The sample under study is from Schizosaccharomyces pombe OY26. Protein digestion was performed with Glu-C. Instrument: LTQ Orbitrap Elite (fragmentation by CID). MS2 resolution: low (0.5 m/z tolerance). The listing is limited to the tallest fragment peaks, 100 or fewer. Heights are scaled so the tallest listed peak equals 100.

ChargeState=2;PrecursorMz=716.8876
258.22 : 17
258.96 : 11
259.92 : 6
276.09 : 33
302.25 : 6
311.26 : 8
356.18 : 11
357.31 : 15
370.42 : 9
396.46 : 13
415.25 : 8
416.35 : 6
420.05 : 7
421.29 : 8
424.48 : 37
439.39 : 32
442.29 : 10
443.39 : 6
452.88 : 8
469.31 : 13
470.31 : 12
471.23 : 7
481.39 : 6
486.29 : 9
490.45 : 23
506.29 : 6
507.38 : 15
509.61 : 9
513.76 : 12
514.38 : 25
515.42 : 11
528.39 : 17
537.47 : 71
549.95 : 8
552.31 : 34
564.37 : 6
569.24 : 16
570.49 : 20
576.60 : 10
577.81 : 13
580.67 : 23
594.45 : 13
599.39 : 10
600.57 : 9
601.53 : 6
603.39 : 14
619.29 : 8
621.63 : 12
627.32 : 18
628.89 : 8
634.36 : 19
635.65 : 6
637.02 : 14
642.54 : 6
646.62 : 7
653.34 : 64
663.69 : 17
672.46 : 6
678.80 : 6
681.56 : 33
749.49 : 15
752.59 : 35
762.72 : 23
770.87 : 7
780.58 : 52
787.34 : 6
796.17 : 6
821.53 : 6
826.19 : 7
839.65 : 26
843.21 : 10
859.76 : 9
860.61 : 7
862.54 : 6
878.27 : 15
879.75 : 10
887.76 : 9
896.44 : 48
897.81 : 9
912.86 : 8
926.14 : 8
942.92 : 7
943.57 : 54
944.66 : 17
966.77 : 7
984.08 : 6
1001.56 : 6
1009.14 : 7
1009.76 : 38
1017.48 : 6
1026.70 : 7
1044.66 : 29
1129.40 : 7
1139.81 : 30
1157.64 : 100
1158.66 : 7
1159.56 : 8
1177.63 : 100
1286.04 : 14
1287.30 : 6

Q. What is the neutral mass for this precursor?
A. 1431.761 Da, found by subtracting 1.00728 from the m/z and multiplying the difference by 2.

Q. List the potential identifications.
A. {"AALPALGSVYTIQE": "confident"}

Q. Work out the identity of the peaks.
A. {"y2-H2O": 258.22, "y2": 276.09, "a5": 396.46, "b5": 424.48, "y4": 490.45, "a6": 509.61, "b6": 537.47, "b7-H2O": 576.60, "b7": 594.45, "y5": 653.34, "b8": 681.56, "y6": 752.59, "b9-H2O": 762.72, "b9": 780.58, "y7-H2O": 821.53, "y7": 839.65, "y8": 896.44, "b10": 943.57, "b10 isotope": 944.66, "y9": 1009.76, "b11-H2O": 1026.70, "b11": 1044.66, "b12-H2O": 1139.81, "b12": 1157.64, "b12 isotope": 1158.66, "y11": 1177.63}

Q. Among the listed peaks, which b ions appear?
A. b5, b6, b7, b8, b9, b10, b11 and b12.